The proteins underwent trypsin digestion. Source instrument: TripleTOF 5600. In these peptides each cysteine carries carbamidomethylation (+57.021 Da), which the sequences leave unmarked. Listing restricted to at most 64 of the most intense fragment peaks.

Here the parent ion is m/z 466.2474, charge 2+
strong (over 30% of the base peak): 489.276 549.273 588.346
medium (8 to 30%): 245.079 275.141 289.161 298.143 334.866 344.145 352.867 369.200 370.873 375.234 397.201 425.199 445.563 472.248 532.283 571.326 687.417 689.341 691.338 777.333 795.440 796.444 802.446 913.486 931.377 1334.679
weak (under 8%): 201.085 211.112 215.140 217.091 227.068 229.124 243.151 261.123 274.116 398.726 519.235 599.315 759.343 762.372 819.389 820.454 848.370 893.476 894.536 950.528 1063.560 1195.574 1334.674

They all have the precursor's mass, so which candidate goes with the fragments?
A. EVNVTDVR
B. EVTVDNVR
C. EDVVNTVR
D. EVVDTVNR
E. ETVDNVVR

Answer: C
Matched b and y ions stand at 1 for A, 1 for B, 7 for C, 3 for D and 1 for E.

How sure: almost certain
What each peak is: y3 (375.234), y4 (489.276), y5 (588.346), y6 (687.417), y7 (802.446), b2 (245.079), b3 (344.145), y4-NH3 (472.248), y5-NH3 (571.326), b2-H2O (227.068), b4-H2O (425.199)